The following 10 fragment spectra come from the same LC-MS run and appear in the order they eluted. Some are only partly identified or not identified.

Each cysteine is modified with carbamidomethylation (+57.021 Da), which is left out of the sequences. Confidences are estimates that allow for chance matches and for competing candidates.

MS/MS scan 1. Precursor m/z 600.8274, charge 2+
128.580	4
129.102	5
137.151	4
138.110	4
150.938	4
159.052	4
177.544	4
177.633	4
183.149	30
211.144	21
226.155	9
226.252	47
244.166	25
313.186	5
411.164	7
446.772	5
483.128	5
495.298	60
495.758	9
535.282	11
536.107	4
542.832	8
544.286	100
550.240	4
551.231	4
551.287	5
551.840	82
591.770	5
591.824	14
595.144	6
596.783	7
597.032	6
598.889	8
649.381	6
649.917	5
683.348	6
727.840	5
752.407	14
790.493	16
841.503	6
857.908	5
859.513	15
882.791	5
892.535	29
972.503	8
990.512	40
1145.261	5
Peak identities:
m/z 244.166: y(2) +PK
m/z 411.164: y(3) +S[Phospho]
m/z 990.512: y(8)
m/z 495.758: y(8)++
m/z 544.286: y(9)++ +P
m/z 211.144: b(2) +IP
m/z 790.493: b(7)
m/z 129.102: y(1)-H2O
m/z 226.155: y(2)-H2O
m/z 313.186: y(3)-H3PO4
m/z 892.535: y(8)-H3PO4
m/z 972.503: y(8)-H2O
m/z 446.772: y(8)-H3PO4++
m/z 495.298: y(9)-H3PO4++
m/z 535.282: y(9)-H2O++
m/z 859.513: b(8)-H3PO4
m/z 183.149: a(2)
m/z 551.840: precursor-H3PO4++
m/z 591.824: precursor-H2O++
Candidates: {"IPPTRPKS[Phospho]PK": 0.90}
Formula: C51H90N15O16P | Explained intensity: 72%

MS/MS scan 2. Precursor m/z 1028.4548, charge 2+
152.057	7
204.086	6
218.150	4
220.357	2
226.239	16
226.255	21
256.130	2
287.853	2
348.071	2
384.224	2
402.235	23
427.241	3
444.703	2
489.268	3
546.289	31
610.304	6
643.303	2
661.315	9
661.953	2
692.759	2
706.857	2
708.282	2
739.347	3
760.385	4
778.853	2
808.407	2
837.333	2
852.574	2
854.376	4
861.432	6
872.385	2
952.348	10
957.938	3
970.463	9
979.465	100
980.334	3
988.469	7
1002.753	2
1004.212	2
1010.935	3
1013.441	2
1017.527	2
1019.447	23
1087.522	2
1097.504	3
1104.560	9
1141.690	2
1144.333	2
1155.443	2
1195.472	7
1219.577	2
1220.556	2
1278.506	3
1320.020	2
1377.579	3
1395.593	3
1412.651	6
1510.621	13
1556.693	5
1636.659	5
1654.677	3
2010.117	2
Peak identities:
m/z 218.150: y(2) +AK
m/z 402.235: y(4) +PS
m/z 489.268: y(5) +S
m/z 546.289: y(6) +G
m/z 661.315: y(7) +D
m/z 760.385: y(8) +V
m/z 861.432: y(9) +T
m/z 1017.527: y(11) +GV
m/z 1104.560: y(12) +S
m/z 1219.577: y(13) +D
m/z 427.241: b(4)
m/z 708.282: b(6) +NS[Phospho]
m/z 837.333: b(7) +E
m/z 952.348: b(8) +D
m/z 1195.472: b(11) +SGV
m/z 1395.593: b(13) +TV
m/z 1510.621: b(14) +D
m/z 1654.677: b(16) +GS
m/z 384.224: y(4)-H2O
m/z 643.303: y(7)-H2O
m/z 1087.522: y(12)-NH3
m/z 739.347: b(7)-H3PO4
m/z 854.376: b(8)-H3PO4
m/z 1097.504: b(11)-H3PO4
m/z 1278.506: b(12)-H2O
m/z 1377.579: b(13)-H2O
m/z 1412.651: b(14)-H3PO4
m/z 1556.693: b(16)-H3PO4
m/z 1636.659: b(16)-H2O
m/z 778.853: b(16)-H3PO4++
m/z 979.465: precursor-H3PO4++
m/z 1019.447: precursor-H2O++
m/z 256.130: int(PSA)
Candidates: {"AAQRNS[Phospho]EDSGVTVDGSPSAK": 0.99}
Formula: C78H131N26O37P | Explained intensity: 72%

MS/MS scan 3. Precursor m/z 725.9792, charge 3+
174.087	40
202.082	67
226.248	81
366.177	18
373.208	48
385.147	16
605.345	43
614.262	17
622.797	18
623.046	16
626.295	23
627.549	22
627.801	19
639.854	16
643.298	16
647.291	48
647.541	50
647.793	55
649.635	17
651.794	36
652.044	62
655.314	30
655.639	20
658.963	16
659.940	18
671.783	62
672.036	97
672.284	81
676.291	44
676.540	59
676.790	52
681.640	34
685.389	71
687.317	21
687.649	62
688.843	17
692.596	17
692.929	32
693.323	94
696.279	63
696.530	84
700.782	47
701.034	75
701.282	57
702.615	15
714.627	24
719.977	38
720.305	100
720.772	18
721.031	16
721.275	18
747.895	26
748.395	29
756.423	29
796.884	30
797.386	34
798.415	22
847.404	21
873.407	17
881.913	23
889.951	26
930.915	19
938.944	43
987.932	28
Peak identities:
m/z 373.208: y(3) +PEK
m/z 685.389: y(6) +PSK
m/z 756.423: y(7) +A
m/z 605.345: y(11)++
m/z 688.843: y(12)++ +S[Phospho]
m/z 796.884: y(14)++ +SE
m/z 847.404: y(15)++ +T
m/z 930.915: y(16)++ +S[Phospho]
m/z 987.932: y(17)++ +N
m/z 202.082: b(2) +NS
m/z 639.854: y(12)-H3PO4++
m/z 747.895: y(14)-H3PO4++
m/z 798.415: y(15)-H3PO4++
m/z 881.913: y(16)-H3PO4++
m/z 938.944: y(17)-H3PO4++
m/z 385.147: b(4)-H3PO4
m/z 174.087: a(2)
m/z 693.323: precursor-H3PO4+++
m/z 719.977: precursor-H2O+++
m/z 720.305: precursor-NH3+++
m/z 748.395: y(14)-H3PO4++ isotope
m/z 797.386: y(14)++ isotope
Candidates: {"NSNS[Phospho]TSES[Phospho]PIDKAPSKPEK": 0.98}
Formula: C83H140N24O40P2 | Explained intensity: 35% | Source protein: Protein ENHANCED DISEASE RESISTANCE 4 (EDR4, Q9FHK4) | Location: 557-575

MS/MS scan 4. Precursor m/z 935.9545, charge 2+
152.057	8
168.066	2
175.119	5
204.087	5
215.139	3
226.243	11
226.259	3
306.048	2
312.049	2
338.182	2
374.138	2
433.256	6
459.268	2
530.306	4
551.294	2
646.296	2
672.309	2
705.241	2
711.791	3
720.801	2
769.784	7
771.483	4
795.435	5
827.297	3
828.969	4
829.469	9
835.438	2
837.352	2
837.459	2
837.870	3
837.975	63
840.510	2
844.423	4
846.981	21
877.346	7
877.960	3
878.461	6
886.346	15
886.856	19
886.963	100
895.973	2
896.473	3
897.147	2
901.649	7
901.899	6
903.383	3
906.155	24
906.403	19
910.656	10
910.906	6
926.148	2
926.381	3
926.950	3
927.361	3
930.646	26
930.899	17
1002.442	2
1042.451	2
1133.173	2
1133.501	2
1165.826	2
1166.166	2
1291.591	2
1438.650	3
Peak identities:
m/z 175.119: y(1) +R
m/z 338.182: y(2) +Y
m/z 551.294: y(4) +NV
m/z 1438.650: y(11)
m/z 433.256: b(3) +LYR
m/z 530.306: b(4) +P
m/z 771.483: b(6) +LK
m/z 835.438: y(7)-H3PO4
m/z 1002.442: y(8)-H3PO4
m/z 840.510: b(7)-H3PO4
m/z 886.963: precursor-H3PO4++
m/z 926.950: precursor-H2O++
Candidates: {"LYRPLKS[Phospho]SKS[Phospho]NVYR": 0.55, "LYRPLKS[Phospho]S[Phospho]KSNVYR": 0.40}
Localization is not certain.

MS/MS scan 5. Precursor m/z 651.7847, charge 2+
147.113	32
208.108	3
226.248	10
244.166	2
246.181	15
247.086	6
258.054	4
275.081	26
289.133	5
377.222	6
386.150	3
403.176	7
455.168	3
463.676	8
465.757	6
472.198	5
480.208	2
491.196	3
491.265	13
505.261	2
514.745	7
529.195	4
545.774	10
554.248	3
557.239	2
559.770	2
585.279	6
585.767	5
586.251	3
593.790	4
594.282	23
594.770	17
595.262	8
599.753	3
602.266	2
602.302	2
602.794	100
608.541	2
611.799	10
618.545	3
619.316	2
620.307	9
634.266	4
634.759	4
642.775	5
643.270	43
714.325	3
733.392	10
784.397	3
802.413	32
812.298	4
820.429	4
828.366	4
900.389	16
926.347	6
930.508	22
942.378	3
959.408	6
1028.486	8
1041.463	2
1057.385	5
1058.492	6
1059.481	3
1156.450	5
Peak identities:
m/z 147.113: y(1) +K
m/z 246.181: y(2) +V
m/z 377.222: y(3) +M
m/z 491.265: y(4) +N
m/z 620.307: y(5) +E
m/z 733.392: y(6) +L
m/z 900.389: y(7) +S[Phospho]
m/z 1028.486: y(8) +K
m/z 514.745: y(8)++
m/z 275.081: b(2) +NC
m/z 403.176: b(3) +K
m/z 812.298: b(6) +S[Phospho]LE
m/z 926.347: b(7) +N
m/z 463.676: b(7)++
m/z 1057.385: b(8) +M
m/z 529.195: b(8)++
m/z 1156.450: b(9) +V
m/z 602.302: y(5)-H2O
m/z 802.413: y(7)-H3PO4
m/z 930.508: y(8)-H3PO4
m/z 465.757: y(8)-H3PO4++
m/z 545.774: y(9)-H3PO4++
m/z 586.251: y(9)-NH3++
m/z 258.054: b(2)-NH3
m/z 386.150: b(3)-NH3
m/z 472.198: b(4)-H3PO4
m/z 585.279: b(5)-H3PO4
m/z 714.325: b(6)-H3PO4
m/z 828.366: b(7)-H3PO4
m/z 959.408: b(8)-H3PO4
m/z 480.208: b(8)-H3PO4++
m/z 247.086: a(2)
m/z 602.794: precursor-H3PO4++
m/z 642.775: precursor-H2O++
m/z 643.270: precursor-NH3++
m/z 289.133: int(CK)
Candidates: {"NCKS[Phospho]LENMVK": 0.99}
Formula: C49H88N15O20PS2 | Explained intensity: 76% | Source protein: Protein DJ-1 homolog A (DJ1A, Q9FPF0) | Location: 85-94

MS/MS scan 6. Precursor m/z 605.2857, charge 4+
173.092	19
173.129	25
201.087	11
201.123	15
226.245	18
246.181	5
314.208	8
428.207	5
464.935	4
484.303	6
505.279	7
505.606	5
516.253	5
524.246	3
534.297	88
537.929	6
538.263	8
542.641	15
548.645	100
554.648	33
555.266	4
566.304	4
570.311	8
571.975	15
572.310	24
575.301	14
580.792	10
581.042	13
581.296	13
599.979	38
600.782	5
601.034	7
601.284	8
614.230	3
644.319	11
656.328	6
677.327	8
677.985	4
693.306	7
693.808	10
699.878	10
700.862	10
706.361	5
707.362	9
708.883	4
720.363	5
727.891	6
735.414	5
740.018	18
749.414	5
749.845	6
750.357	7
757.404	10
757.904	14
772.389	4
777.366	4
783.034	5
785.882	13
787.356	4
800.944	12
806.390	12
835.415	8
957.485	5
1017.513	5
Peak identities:
m/z 706.361: y(6)
m/z 787.356: y(13)++
m/z 677.985: y(17)+++
m/z 740.018: y(19)+++ +SV
m/z 555.266: y(19)++++
m/z 783.034: y(20)+++ +E
m/z 201.087: b(2) +AE
m/z 524.246: b(5) +SVH
m/z 1017.513: y(9)-H3PO4
m/z 173.092: a(2)
m/z 580.792: precursor-H3PO4++++
m/z 600.782: precursor-H2O++++
m/z 601.034: precursor-NH3++++
m/z 581.042: precursor-H3PO4++++ isotope
m/z 581.296: precursor-H3PO4++++ 2nd isotope
m/z 601.284: precursor-NH3++++ isotope
Candidates: {"AESVHAHISDQKS[Phospho]ELEETSLK": 0.45, "AESVHAHIS[Phospho]DQKSELEETSLK": 0.30, "AESVHAHISDQKSELEETS[Phospho]LK": 0.10, "AESVHAHISDQKSELEET[Phospho]SLK": 0.05}
Localization is not certain.

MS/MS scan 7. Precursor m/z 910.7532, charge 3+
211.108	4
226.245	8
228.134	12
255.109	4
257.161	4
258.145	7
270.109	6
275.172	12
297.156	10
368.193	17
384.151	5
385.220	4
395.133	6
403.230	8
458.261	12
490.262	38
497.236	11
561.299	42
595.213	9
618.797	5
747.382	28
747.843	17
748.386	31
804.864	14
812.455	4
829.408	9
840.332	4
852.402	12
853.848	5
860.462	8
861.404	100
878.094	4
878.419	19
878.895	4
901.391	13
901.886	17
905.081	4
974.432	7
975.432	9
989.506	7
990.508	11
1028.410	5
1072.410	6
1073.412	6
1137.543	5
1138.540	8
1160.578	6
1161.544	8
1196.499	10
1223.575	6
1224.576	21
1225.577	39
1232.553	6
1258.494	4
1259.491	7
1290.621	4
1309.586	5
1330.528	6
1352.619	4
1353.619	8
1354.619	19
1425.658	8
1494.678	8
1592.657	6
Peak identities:
m/z 458.261: y(4)
m/z 812.455: y(7) +PEK
m/z 618.797: y(11)++
m/z 840.332: b(8)
m/z 1028.410: b(10) +TS
m/z 1196.499: b(12) +PA
m/z 1309.586: b(13) +I
m/z 1494.678: b(15) +AN
m/z 747.843: b(15)++
m/z 1161.544: y(10)-H2O
m/z 878.094: precursor-H3PO4+++
m/z 905.081: precursor-NH3+++
Candidates: {"DAACEGHVTSPAIANGSLS[Phospho]PEKPVDK": 0.75, "DAACEGHVTSPAIANGS[Phospho]LSPEKPVDK": 0.15}
Localization is not certain.

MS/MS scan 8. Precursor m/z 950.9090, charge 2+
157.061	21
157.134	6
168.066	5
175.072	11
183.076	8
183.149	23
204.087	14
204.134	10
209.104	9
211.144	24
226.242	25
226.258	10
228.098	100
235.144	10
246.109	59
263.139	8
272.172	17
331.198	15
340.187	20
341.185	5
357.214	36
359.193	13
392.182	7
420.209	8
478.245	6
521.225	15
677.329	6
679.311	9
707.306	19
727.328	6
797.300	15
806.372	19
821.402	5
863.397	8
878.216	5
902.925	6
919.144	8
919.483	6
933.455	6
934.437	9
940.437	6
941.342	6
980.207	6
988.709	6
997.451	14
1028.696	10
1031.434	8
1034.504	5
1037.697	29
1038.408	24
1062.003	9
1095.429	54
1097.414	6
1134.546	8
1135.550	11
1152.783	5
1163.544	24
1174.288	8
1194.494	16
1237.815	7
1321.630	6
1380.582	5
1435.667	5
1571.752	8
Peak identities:
m/z 272.172: y(2) +PR
m/z 797.300: y(6)
m/z 1038.408: y(9) +PGS
m/z 1095.429: y(10) +G
m/z 1194.494: y(11) +V
m/z 1380.582: y(12) +W
m/z 263.139: b(2) +YV
m/z 392.182: b(3) +E
m/z 521.225: b(4) +E
m/z 707.306: b(5) +W
m/z 806.372: b(6) +V
m/z 863.397: b(7) +G
m/z 940.437: y(9)-H3PO4
m/z 997.451: y(10)-H3PO4
m/z 1031.434: y(10)-CH4SO
m/z 235.144: a(2)
m/z 679.311: a(5)
Candidates: {"YVEEWVGPGSPM[Oxidation]NS[Phospho]PR": 0.90}
Formula: C80H118N21O29PS | Explained intensity: 28%

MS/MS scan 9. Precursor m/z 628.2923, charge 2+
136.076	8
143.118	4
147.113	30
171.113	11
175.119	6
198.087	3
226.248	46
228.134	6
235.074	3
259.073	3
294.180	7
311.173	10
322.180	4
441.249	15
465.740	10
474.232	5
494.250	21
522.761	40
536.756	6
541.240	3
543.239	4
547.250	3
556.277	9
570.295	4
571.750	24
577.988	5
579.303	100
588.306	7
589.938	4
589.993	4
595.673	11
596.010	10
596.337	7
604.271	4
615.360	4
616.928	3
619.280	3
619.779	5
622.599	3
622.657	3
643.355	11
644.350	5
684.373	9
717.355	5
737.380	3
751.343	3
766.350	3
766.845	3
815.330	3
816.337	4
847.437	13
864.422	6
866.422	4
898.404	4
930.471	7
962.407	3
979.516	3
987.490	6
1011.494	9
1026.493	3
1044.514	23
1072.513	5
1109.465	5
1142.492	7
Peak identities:
m/z 147.113: y(1) +K
m/z 294.180: y(2) +F
m/z 441.249: y(3) +F
m/z 556.277: y(4) +D
m/z 684.373: y(5) +K
m/z 847.437: y(6) +Y
m/z 543.239: y(8)++ +GT[Phospho]
m/z 1142.492: y(9) +G
m/z 571.750: y(9)++
m/z 171.113: b(2) +IG
m/z 228.134: b(3) +G
m/z 815.330: b(7)
m/z 962.407: b(8) +F
m/z 1109.465: b(9) +F
m/z 930.471: y(7)-H3PO4
m/z 465.740: y(7)-H3PO4++
m/z 987.490: y(8)-H3PO4
m/z 494.250: y(8)-H3PO4++
m/z 1044.514: y(9)-H3PO4
m/z 522.761: y(9)-H3PO4++
m/z 311.173: b(4)-H3PO4
m/z 474.232: b(5)-H3PO4
m/z 717.355: b(7)-H3PO4
m/z 864.422: b(8)-H3PO4
m/z 1011.494: b(9)-H3PO4
m/z 143.118: a(2)
m/z 579.303: precursor-H3PO4++
m/z 619.280: precursor-H2O++
m/z 619.779: precursor-NH3++
m/z 136.076: imm Y
Candidates: {"IGGT[Phospho]YKDFFK": 0.99}
Formula: C57H83N12O18P | Explained intensity: 67% | Source protein: GATA-type transcription activator N-terminal domain-containing protein (At3g56290, A0A384KZA2) | Location: 104-113

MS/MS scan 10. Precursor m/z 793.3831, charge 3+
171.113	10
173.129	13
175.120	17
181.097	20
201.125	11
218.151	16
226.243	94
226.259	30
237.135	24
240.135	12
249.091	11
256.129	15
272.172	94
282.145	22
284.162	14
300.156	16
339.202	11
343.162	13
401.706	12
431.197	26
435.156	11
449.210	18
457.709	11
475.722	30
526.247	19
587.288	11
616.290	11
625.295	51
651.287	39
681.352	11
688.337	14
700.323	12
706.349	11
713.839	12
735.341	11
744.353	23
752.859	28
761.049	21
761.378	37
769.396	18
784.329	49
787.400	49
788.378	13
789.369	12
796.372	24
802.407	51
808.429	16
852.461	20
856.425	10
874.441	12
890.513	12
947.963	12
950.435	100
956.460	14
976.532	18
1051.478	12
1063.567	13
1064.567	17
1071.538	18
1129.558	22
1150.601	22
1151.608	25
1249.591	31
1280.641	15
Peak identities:
m/z 175.120: y(1) +R
m/z 272.172: y(2) +P
m/z 651.287: y(5) +PTT[Phospho]
m/z 950.435: y(8) +PTT
m/z 475.722: y(8)++
m/z 1051.478: y(9) +T
m/z 526.247: y(9)++
m/z 1249.591: y(11) +PT
m/z 625.295: y(11)++
m/z 752.859: y(14)++ +PGT
m/z 796.372: y(15)++ +S
m/z 201.125: b(2) +SL
m/z 449.210: b(4) +TM[Oxidation]
m/z 688.337: b(7) +PAA
m/z 787.400: b(8) +V
m/z 874.441: b(9) +S
m/z 1129.558: b(12) +PGT
m/z 852.461: y(8)-H3PO4
m/z 1151.608: y(11)-H3PO4
m/z 616.290: y(11)-H2O++
m/z 744.353: y(14)-NH3++
m/z 956.460: y(19)-H2O++
m/z 284.162: b(3)-H2O
m/z 431.197: b(4)-H2O
m/z 769.396: b(8)-H2O
m/z 856.425: b(9)-H2O
m/z 173.129: a(2)
m/z 171.113: int(AV)
m/z 240.135: int(PAA)
m/z 249.091: int(TM[Oxidation])
m/z 256.129: int(PGT)
m/z 282.145: int(TPT-H2O)
m/z 300.156: int(TPT)
m/z 339.202: int(PAAV)
m/z 343.162: int(SPGT)
Candidates: {"SLTM[Oxidation]PAAVSPGTPTTPTTPTT[Phospho]PR": 0.85, "SLTM[Oxidation]PAAVSPGTPTTPTTPT[Phospho]TPR": 0.10}
Localization is not certain.
Formula: C98H165N26O38PS | Explained intensity: 58%

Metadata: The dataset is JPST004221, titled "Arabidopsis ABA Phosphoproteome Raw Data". The sample derives from Arabidopsis thaliana. The sample: strain: Col-0; genotype: wild type; material: shoot; treatment: abscisic acid (ABA); dose: 50 µM; time: 90 min; extract: phosphopeptide enrichment (HAMMOC). Proteins were subjected to digestion with trypsin. These are HCD spectra acquired on Q Exactive.